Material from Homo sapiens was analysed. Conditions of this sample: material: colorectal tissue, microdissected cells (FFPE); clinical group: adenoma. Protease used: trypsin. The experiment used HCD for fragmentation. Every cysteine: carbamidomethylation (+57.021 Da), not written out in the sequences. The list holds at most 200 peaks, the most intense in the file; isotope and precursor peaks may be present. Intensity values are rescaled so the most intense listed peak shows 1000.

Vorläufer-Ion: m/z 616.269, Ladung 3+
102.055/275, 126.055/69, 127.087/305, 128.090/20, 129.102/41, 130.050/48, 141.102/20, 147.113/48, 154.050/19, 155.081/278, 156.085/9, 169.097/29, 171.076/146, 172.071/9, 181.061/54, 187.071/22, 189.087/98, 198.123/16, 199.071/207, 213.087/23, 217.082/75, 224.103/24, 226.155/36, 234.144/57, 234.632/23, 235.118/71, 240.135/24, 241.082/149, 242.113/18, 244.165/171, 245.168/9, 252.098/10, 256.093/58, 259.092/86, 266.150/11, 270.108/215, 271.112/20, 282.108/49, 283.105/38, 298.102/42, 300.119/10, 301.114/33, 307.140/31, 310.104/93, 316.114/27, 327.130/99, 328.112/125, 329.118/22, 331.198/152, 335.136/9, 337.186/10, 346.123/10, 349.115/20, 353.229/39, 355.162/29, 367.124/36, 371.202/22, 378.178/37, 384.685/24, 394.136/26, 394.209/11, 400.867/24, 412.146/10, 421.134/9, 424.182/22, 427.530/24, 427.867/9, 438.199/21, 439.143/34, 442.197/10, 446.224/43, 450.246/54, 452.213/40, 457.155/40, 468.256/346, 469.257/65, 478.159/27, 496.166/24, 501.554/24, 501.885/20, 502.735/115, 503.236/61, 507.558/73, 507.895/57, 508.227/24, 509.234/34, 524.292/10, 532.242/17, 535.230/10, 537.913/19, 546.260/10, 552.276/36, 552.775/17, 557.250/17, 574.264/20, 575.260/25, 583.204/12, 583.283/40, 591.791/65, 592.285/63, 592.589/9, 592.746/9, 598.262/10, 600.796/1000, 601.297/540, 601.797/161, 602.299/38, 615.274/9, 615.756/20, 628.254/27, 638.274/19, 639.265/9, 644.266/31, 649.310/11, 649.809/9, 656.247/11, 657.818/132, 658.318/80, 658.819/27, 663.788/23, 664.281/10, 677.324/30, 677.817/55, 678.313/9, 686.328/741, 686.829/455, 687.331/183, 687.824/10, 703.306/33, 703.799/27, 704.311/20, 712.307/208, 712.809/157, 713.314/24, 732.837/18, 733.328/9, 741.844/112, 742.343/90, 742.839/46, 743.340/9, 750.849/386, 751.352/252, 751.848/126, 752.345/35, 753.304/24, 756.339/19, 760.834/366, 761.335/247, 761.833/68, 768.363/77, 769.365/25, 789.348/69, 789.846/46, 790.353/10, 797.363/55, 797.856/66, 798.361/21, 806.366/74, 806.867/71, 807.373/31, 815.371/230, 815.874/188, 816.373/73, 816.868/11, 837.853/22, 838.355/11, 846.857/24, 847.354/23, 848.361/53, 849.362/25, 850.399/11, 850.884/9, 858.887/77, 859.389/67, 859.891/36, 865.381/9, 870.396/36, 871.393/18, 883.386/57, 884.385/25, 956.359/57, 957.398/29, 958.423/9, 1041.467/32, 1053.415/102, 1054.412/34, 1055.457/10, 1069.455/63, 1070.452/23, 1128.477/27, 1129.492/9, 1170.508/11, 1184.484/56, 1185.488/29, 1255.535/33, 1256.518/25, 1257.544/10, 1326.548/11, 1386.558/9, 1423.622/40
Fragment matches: 147.113: y1, 244.165: y2, 331.198: y3, 446.224: y4, 848.361: y8, 502.735: y9(2+), 600.796: y11(2+), 657.818: y12(2+), 686.328: y13(2+), 750.849: y14(2+), 815.371: y15(2+), 858.887: y16(2+), 217.082: b2, 346.123: b3, 129.102: y1-H2O, 226.155: y2-H2O, 557.250: y5-H2O, 591.791: y11-H2O(2+), 592.285: y11-NH3(2+), 649.310: y12-NH3(2+), 677.324: y13-H2O(2+), 677.817: y13-NH3(2+), 741.844: y14-H2O(2+), 806.366: y15-H2O(2+), 199.071: b2-H2O, 328.112: b3-H2O, 457.155: b4-H2O, 102.055: a1, 189.087: a2, 172.071: internal GN, 187.071: internal EG, 241.082: internal EE-H2O, 259.092: internal EE, 282.108: internal DSP-H2O, 283.105: internal EGN-H2O, 298.102: internal EEG-H2O, 300.119: internal DSP, 301.114: internal EGN, 316.114: internal EEG, 353.229: internal PVR, 245.168: y2 M+1, 329.118: b3-H2O M+1, 503.236: y9(2+) M+1, 601.297: y11(2+) M+1, 601.797: y11(2+) M+2, 602.299: y11(2+) M+3, 649.809: y12-NH3(2+) M+1, 658.318: y12(2+) M+1, 658.819: y12(2+) M+2, 678.313: y13-NH3(2+) M+1, 686.829: y13(2+) M+1, 687.331: y13(2+) M+2, 742.343: y14-H2O(2+) M+1, 742.839: y14-H2O(2+) M+2, 743.340: y14-H2O(2+) M+3, 751.352: y14(2+) M+1, 751.848: y14(2+) M+2, 752.345: y14(2+) M+3, 806.867: y15-H2O(2+) M+1, 807.373: y15-H2O(2+) M+2, 815.874: y15(2+) M+1, 816.373: y15(2+) M+2, 816.868: y15(2+) M+3, 849.362: y8 M+1, 859.389: y16(2+) M+1, 859.891: y16(2+) M+2
Possible sequences:
- ESEEGNPVRGSEEDSPK as its M+1 isotope: strong
Matched intensity: 57%
Protein match: 17S U2 SnRNP complex component HTATSF1 (HTATSF1, O43719)
Location: 484-500
Order taken from the database: P7-V8, G10-E13